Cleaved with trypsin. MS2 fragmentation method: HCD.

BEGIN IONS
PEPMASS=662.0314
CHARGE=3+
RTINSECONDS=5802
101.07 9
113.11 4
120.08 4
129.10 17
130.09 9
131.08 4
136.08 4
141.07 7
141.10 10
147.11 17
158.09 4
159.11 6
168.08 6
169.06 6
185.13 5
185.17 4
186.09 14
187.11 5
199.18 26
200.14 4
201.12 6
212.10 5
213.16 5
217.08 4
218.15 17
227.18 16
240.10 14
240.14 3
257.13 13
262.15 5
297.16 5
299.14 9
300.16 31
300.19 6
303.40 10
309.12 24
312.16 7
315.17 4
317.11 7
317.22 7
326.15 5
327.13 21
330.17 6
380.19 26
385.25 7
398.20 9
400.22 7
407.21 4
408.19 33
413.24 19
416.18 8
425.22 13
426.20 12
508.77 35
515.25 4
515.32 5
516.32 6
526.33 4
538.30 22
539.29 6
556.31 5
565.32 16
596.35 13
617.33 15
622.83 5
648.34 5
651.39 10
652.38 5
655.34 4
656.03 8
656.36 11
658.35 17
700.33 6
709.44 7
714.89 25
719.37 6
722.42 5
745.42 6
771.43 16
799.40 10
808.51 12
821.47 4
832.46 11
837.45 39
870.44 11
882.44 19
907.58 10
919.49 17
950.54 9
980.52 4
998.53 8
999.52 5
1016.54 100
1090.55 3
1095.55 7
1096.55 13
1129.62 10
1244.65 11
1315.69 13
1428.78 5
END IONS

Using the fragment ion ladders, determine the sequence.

Neutral mass 1983.072 Da (precursor m/z 662.0314, 3+).

y series from the C-terminal end, starting value H2O + H+ (19.018):
y1 147.11: +128.09 = K
y2 218.15: +71.04 = A
y3 317.22: +99.07 = V
y ion 617.33: +300.11 = a gap that fits H + Y, or N + W (order open)
y ion 745.42: +128.09 = K
y ion 832.46: +87.04 = S
y ion 919.49: +87.03 = S
y ion 1016.54: +97.05 = P
y ion 1129.62: +113.08 = L/I
y ion 1244.65: +115.03 = D
y ion 1315.69: +71.04 = A
y ion 1428.78: +113.09 = L/I
Step from the last y ion to MH+: 555.30 = a stretch of undetermined residues

Beginning at a proton (1.007), read the b ions from the N-terminus:
b2 186.09: +185.08 = a gap that fits A + N, or G + Q (order open)
b3 257.13: +71.04 = A
b ion 556.31: +299.18 = a gap that fits L/I + W (order open)

The steps fix <gap 185.08>A<gap 299.18>LADLPSSK<gap 300.11>VAK, where a mass stands for residues that they leave open. L is written for L/I.

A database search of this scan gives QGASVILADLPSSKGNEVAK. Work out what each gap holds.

185.08 Da is QG, whose residues add up to 185.080.
299.18 Da is SVI, whose residues add up to 299.185.
300.11 Da is GNE, whose residues add up to 300.107.
Its calculated mass is 1983.064 Da, and the precursor gives 1983.072.

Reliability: 99%
Fragment matches: 1016.54 y(10) | 837.45 b(9)-H2O | 508.77 y(10)++ | 300.16 int(LAD) | 199.18 int(IL-CO) | 714.89 y(14)++ | 538.30 b(6)-H2O | 327.13 b(4)-NH3 | 413.24 int(ILAD) | 919.49 y(9) | 658.35 y(13)++ | 129.10 y(1)-H2O | 147.11 y(1) | 218.15 y(2) | 771.43 y(15)++ | 227.18 int(IL) | 565.32 y(11)++ | 617.33 y(6) | 186.09 b(2) | 240.10 b(3)-NH3 | 257.13 b(3) | 1315.69 y(13) | 425.22 b(5)-H2O | 426.20 b(5)-NH3 | 1244.65 y(12) | 832.46 y(8) | 656.36 p-NH3+++ | 651.39 b(7)-H2O | 1129.62 y(11) | 950.54 b(10)-H2O | 130.09 y(1)-NH3 | 101.07 a(1) | 656.03 p-H2O+++ | 998.53 y(10)-H2O | 400.22 int(PSSK) | 317.22 y(3) | 539.29 b(6)-NH3 | 201.12 y(2)-NH3 | 745.42 y(7) | 159.11 y(3)++ | 300.19 y(3)-NH3 | 168.08 b(2)-H2O | 169.06 b(2)-NH3 | 213.16 int(VI) | 556.31 b(6) | 999.52 y(10)-NH3 | 185.13 int(LA) | 722.42 b(8)-H2O | 187.11 int(SV) | 326.15 b(4)-H2O | 1428.78 y(14) | 622.83 y(12)++ | 185.17 int(VI-CO) | 158.09 a(2) | 200.14 y(2)-H2O | 315.17 int(GASV)